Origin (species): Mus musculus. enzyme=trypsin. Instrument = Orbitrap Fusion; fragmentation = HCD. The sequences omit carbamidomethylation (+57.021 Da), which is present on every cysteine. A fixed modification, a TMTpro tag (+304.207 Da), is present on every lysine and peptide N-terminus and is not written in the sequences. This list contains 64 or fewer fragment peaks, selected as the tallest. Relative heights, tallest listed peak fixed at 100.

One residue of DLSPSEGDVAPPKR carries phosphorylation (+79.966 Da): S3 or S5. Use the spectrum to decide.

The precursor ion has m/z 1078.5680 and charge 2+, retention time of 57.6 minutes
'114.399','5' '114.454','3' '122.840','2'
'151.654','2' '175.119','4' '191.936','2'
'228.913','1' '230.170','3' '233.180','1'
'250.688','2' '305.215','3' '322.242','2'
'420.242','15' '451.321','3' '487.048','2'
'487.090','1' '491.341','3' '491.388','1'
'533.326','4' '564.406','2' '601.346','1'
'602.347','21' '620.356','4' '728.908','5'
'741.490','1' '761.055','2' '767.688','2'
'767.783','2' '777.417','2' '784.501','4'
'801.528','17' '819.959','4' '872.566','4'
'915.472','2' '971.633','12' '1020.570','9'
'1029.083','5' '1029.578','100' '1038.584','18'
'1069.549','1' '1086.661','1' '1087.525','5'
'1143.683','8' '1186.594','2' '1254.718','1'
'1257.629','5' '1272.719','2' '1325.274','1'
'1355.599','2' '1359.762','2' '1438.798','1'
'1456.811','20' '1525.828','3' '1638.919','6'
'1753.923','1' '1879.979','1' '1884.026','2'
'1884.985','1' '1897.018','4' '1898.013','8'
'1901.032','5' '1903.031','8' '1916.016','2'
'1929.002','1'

The peptide is DLS(ph)PSEGDVAPPKR; the site is S3. Agreement with y11++ at 728.908, y10+ at 1359.762 and y11+ at 1456.811 is found for S3 but not for S5.

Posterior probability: 99%
Peak annotations: 175.119: y1+, 305.215: whole tag, 420.242: b1+, 533.326: b2+, 602.347: b3-H3PO4+, 728.908: y11++, 784.501: y4-NH3+, 801.528: y4+, 819.959: y13-H3PO4++, 872.566: y5+, 915.472: b6-H3PO4+, 971.633: y6+, 1029.578: p-H3PO4++, 1086.661: y7+, 1087.525: b8-H3PO4+, 1143.683: y8+, 1186.594: b9-H3PO4+, 1254.718: y9-H2O+, 1257.629: b10-H3PO4+, 1272.719: y9+, 1355.599: b10+, 1359.762: y10+, 1438.798: y11-H2O+, 1456.811: y11+, 1525.828: y12-H3PO4+, 1638.919: y13-H3PO4+, 1884.026: b13-H3PO4+